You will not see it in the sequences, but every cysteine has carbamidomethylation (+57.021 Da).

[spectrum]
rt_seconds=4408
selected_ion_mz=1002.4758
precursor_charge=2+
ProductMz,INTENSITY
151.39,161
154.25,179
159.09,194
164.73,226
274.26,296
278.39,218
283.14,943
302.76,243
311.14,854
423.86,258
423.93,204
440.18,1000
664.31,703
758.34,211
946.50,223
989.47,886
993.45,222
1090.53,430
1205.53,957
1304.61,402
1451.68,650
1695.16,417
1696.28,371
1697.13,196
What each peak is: 664.31 [y5], 989.47 [y8 +PLD], 1090.53 [y9 +T], 1205.53 [y10 +D], 1304.61 [y11 +V], 1451.68 [y12 +F], 311.14 [b2 +FY], 440.18 [b3 +E], 283.14 [a2], 993.45 [prec-H2O++]
ID: FYEIFVDTPLDVCETR (0.99)
PTMs: only the fixed ones
Chemical formula: C91H134N20O29S
Mass error: +1.2 ppm
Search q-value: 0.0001

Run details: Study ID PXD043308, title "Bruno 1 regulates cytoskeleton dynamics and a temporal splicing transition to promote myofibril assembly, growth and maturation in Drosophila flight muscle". The sample was prepared from Drosophila melanogaster. Recorded for this sample: material: flight muscle. Digestion was done with trypsin. The peptide ions were fragmented by HCD; the mass spectrometer was Q Exactive HF.